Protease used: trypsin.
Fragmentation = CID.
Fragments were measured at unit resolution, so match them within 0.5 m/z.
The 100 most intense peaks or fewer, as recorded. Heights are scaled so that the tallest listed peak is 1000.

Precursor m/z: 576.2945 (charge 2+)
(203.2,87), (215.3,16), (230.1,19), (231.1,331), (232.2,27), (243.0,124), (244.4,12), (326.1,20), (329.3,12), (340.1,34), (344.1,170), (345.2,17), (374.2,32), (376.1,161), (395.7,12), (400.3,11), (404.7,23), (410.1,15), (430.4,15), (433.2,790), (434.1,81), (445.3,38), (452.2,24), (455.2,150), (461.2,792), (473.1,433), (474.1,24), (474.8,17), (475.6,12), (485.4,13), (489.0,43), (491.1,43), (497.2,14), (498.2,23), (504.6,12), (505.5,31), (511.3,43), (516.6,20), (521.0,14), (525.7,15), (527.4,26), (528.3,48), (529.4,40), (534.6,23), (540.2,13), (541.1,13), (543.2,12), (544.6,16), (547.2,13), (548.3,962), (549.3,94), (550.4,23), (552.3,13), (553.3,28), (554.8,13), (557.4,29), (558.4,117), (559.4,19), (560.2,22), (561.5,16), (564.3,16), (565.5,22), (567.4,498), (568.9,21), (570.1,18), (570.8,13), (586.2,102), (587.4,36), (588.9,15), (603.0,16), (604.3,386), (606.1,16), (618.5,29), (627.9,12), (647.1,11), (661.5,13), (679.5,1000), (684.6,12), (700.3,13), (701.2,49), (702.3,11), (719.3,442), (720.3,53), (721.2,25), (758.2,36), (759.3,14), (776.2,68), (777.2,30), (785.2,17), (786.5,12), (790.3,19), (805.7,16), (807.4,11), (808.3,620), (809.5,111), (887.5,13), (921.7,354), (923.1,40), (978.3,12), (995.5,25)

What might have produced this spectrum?
TEIEMDGK[+229.1629]
ID confidence: 99%

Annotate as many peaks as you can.
376.1 y1, 433.2 y2, 548.3 y3, 679.5 y4, 808.3 y5, 404.7 y5^2, 921.7 y6, 461.2 y6^2, 231.1 b2, 344.1 b3, 473.1 b4, 604.3 b5, 719.3 b6, 776.2 b7, 326.1 b3-H2O, 455.2 b4-H2O, 586.2 b5-H2O, 701.2 b6-H2O, 758.2 b7-H2O, 203.2 a2, 567.4 precursor-H2O^2, 434.1 y2 iso1, 474.1 b4 iso1, 549.3 y3 iso1, 702.3 b6-H2O iso1, 720.3 b6 iso1, 759.3 b7-H2O iso1, 777.2 b7 iso1, 809.5 y5 iso1

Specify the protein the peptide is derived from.
Sodium/calcium exchanger 1 (SLC8A1, P32418, Homo sapiens), residues 287 to 294; it is shared, with other genes numbering 2.

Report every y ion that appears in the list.
y1, y2, y3, y4, y5 and y6.

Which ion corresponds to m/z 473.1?
m/z 473.1: b4, the first 4 residues (TEIE), charge 1+.